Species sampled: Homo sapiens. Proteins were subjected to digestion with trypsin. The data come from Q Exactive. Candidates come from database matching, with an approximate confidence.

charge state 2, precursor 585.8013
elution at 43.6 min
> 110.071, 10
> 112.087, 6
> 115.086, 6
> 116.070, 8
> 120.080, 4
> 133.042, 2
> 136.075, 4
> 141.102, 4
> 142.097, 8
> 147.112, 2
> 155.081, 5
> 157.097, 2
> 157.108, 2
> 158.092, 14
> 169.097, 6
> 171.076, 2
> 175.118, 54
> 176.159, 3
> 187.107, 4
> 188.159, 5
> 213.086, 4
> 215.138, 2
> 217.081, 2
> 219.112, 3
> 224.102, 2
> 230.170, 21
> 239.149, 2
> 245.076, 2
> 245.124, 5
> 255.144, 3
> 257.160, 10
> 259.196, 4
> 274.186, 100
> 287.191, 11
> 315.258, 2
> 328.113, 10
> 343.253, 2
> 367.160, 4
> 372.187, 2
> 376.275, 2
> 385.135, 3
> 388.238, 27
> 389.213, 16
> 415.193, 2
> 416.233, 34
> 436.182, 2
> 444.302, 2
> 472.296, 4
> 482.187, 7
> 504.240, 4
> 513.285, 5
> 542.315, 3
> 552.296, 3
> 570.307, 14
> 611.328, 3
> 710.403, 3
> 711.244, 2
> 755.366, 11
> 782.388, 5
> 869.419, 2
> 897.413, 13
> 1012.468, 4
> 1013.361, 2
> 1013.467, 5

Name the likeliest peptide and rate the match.
- [+229.1629]-GEPGPN[+0.9840]DVR (prob. 99%)

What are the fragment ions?
112.087: R-NH3 immonium; 155.081: int. PG; 157.108: y1-H2O; 158.092: y1-NH3; 175.118: y1; 213.086: int. PN[+0.9840]; 230.170: tag ion; 257.160: y2-NH3; 259.196: a1; 274.186: y2; 287.191: b1; 328.113: int. PN[+0.9840]D; 367.160: int. PGPN[+0.9840]; 372.187: y3-NH3; 385.135: int. GPN[+0.9840]D; 388.238: a2; 389.213: y3; 416.233: b2; 482.187: int. PGPN[+0.9840]D; 504.240: y4; 513.285: b3; 542.315: a4; 552.296: b4-H2O; 570.307: b4; 755.366: y7; 782.388: b6; 869.419: a7; 897.413: b7